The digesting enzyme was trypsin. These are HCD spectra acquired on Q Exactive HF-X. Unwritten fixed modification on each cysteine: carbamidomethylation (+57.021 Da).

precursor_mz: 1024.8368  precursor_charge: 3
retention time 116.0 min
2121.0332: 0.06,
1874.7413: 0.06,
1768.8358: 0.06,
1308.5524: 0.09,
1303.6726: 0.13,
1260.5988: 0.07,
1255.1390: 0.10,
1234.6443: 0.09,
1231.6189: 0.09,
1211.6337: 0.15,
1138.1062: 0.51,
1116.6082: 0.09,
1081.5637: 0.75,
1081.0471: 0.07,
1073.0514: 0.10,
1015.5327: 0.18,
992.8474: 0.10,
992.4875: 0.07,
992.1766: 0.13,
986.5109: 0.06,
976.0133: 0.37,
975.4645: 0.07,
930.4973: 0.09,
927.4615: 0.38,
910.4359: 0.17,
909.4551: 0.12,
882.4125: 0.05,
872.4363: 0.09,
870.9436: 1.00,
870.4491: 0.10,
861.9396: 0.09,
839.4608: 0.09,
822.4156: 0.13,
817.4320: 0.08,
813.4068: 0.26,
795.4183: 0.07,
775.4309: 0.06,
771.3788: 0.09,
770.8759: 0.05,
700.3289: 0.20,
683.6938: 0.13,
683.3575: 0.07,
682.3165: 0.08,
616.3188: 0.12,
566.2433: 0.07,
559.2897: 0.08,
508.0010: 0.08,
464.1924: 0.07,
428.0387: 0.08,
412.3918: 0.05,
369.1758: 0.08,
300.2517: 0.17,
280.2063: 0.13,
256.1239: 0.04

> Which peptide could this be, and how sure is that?
GELS[+79.9663]PSFLNPPLPPSIDDR[+6.0201]DLSTEEVR[+6.0201]
Estimated probability: 0.99

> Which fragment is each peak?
{"y15^2+": 870.9436, "y19^2+": 1081.5637, "y20^2+": 1138.1062, "b9-H3PO4": 927.4615, "y17^2+": 976.0133, "b8-H3PO4": 813.4068, "b7-H3PO4": 700.3289, "y18-H2O^2+": 1015.5327, "y21^2+": 1211.6337, "y2": 280.2063, "y14^2+": 822.4156, "y23^2+": 1303.6726, "precursor-H3PO4^3+": 992.1766, "y10^2+": 616.3188, "y22^2+": 1255.1390, "y19-NH3^2+": 1073.0514, "y15-H2O^2+": 861.9396, "y9": 1116.6082, "b12-H3PO4": 1234.6443, "y10": 1231.6189, "y7": 839.4608, "internal-PSFLN": 559.2897, "b4-H3PO4": 369.1758}